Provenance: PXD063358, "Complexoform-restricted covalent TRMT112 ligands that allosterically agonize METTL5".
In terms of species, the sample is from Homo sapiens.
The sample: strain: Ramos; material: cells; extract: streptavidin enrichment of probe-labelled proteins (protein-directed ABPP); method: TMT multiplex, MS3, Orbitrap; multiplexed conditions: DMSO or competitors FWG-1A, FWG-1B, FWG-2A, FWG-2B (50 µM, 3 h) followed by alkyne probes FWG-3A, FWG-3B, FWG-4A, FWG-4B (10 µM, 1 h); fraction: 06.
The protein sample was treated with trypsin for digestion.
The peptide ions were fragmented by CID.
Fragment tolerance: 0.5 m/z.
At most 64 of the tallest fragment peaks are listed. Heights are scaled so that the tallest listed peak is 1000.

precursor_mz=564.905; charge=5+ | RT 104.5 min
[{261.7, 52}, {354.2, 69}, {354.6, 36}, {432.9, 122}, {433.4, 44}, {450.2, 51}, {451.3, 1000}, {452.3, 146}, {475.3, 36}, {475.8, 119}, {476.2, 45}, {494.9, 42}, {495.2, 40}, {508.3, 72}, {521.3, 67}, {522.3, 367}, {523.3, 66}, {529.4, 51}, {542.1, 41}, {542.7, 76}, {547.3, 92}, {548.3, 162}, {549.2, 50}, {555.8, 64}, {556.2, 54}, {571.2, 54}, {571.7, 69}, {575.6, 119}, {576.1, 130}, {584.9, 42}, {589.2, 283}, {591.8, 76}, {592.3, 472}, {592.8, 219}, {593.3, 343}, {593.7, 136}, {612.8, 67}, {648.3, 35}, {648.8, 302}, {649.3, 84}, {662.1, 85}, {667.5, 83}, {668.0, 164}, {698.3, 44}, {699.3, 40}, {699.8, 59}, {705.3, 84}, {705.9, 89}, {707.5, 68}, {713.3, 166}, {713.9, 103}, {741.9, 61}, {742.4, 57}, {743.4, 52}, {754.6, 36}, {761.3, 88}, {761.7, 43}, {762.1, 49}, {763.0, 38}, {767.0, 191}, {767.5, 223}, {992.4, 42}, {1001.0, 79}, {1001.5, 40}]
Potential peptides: {"[+304.2071]-LGEHN[+0.9840]IDVLEGNEQFINAAK[+304.2071]": "45%"}
Precursor neutral mass: 2819.489 Da
Fragment assignments: y1 (451.3), y2 (522.3), y4 (707.5), y7++ (548.3), b2 (475.3), b8++ (592.3), b9++ (648.8), b11++ (741.9), b15++ (1001.0), b10++ or a4 (713.3), y1 iso1 (452.3), y2 iso1 (523.3)